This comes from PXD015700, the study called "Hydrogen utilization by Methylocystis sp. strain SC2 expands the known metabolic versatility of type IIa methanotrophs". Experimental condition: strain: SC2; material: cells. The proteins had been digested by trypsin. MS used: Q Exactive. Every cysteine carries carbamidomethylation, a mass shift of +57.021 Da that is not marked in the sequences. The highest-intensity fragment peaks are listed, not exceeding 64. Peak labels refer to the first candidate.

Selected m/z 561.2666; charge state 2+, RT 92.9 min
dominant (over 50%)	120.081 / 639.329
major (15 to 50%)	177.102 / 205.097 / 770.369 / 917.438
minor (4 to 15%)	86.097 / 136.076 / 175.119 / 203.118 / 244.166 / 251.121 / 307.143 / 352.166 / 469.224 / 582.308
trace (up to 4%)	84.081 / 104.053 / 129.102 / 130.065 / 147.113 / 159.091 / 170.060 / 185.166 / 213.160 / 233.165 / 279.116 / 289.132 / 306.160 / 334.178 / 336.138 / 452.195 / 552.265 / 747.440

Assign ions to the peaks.
y1	175.12
y2	306.16
y3	469.22
y4	582.31
y5	639.33
y6	770.37
y7	917.44
b2	205.10
b3	352.17
y2-NH3	289.13
y3-NH3	452.20
a2	177.10
p-H2O^2	552.27
int(FM-CO)	251.12
int(FM)	279.12
int(GLY)	334.18
int(FMG)	336.14
immonium L/I	86.10
immonium M	104.05
immonium F	120.08
immonium Y	136.08

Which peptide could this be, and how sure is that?
GFFMGLYMR
Confidence in the match: 0.99
Other candidates: n/a

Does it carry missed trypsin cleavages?
Missed cleavages: none.

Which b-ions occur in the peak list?
b2 and b3.

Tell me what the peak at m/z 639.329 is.
m/z 639.329, ion y5, the last 5 residues (GLYMR), charge 1+.

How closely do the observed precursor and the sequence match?
The expected m/z is 561.2672, making the error -1.0 ppm.